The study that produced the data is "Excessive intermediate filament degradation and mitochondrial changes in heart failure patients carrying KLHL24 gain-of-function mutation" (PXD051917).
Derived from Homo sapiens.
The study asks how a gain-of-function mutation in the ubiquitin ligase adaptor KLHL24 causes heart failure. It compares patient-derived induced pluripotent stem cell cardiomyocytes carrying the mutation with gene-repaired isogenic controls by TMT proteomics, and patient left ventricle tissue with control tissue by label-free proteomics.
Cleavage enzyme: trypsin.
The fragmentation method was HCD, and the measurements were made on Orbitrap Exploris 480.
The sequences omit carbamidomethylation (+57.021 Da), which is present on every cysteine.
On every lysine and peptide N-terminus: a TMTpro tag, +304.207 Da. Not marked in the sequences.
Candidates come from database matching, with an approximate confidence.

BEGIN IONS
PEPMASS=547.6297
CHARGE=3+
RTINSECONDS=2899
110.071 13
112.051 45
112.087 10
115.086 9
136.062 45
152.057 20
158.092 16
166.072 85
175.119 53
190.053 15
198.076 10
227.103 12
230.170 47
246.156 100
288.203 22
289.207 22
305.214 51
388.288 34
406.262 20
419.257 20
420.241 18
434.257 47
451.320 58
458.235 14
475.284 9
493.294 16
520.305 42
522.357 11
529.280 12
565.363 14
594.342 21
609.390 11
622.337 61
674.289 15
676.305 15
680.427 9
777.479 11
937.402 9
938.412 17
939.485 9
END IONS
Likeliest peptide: TSEPENNNK
Confidence: 98%
Mods: only the fixed ones | Formula: C56[13C]14H115N15[15N]4O25 | Theoretical neutral mass: 1639.8663 Da | Share of listed intensity explained: 24% | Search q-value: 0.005 | Residues the ladder does not order: P4-N7
Fragment ions:
305.214	tag ion
406.262	b1
451.320	y1
475.284	b2-H2O
493.294	b2
565.363	y2
594.342	a3
622.337	b3